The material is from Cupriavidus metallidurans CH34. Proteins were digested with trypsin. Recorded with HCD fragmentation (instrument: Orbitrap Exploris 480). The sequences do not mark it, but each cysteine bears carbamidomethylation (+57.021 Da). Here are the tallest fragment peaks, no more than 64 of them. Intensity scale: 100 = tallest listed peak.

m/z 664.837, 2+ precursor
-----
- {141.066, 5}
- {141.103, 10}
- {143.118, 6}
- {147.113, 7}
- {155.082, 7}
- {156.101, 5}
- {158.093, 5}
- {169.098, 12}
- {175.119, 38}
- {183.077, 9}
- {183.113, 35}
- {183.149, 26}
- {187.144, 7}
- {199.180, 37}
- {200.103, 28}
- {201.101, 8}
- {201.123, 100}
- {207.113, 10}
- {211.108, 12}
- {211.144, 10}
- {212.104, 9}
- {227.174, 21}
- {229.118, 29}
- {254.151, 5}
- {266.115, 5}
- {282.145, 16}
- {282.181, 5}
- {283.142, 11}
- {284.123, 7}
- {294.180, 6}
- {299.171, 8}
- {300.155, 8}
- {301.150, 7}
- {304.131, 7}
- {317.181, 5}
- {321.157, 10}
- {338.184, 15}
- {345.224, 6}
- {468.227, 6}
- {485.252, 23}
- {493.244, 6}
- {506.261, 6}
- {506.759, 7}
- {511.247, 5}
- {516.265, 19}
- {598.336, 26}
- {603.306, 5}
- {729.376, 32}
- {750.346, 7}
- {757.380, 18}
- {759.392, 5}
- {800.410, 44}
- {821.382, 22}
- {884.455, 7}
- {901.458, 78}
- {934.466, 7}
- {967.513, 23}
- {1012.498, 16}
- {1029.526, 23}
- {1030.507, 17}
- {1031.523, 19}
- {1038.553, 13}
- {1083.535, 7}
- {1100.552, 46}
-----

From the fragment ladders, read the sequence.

Neutral mass 1327.659 Da (precursor m/z 664.837, 2+).

Reading from the C-terminal end, the y series starts at water plus a proton (19.018):
y1 175.119: +156.101 = R
y2 338.184: +163.065 = Y
y3 485.252: +147.068 = F
y4 598.336: +113.084 = L/I
y5 729.376: +131.040 = M
y6 800.410: +71.034 = A
y7 901.458: +101.048 = T
y8 1029.526: +128.068 = Q
y9 1100.552: +71.026 = A
Beyond the last y ion, up to the whole peptide (MH+): 228.11 = a mass that would fit D + L/I, or E + V

b ions, from the N-terminus, starting at a proton (1.007):
b2 229.118: +228.111 = a mass that would fit D + L/I, or E + V, or M + P
b3 300.155: +71.037 = A

Together the steps give (228.111 Da)AQTAMLFYR, with each open stretch written as its mass. L is written for L/I.

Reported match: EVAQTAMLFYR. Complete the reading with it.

228.111 Da is EV, whose residues add up to 228.111.
The whole peptide comes to 1327.659 Da, against 1327.659 measured.

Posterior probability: 99%
Peak identities:
| m/z | ion |
|---|---|
| 201.123 | a2+ |
| 901.458 | y7+ |
| 1100.552 | y9+ |
| 800.410 | y6+ |
| 175.119 | y1+ |
| 729.376 | y5+ |
| 229.118 | b2+ |
| 200.103 | int(AQ) |
| 598.336 | y4+ |
| 485.252 | y3+ |
| 1029.526 | y8+ |
| 282.145 | b3-H2O+ |
| 1012.498 | y8-NH3+ |
| 338.184 | y2+ |
| 211.108 | b2-H2O+ |
| 283.142 | int(AQT-H2O) |
| 321.157 | y2-NH3+ |
| 300.155 | b3+ |
| 299.171 | int(VAQ) |
| 1083.535 | y9-NH3+ |
| 304.131 | int(TAM) |
| 301.150 | int(AQT) |
| 468.227 | y3-NH3+ |
| 506.261 | y8-H2O++ |
| 511.247 | b5-H2O+ |
| 158.093 | y1-NH3+ |
Probable second peptide in the scan: LIAPIAM(+15.99)EEGLR (2+), giving b2+ 227.174, y3+ 345.224, y5+ 603.306, y6+ 750.346, y7+ 821.382, y8+ 934.466, y9+ 1031.523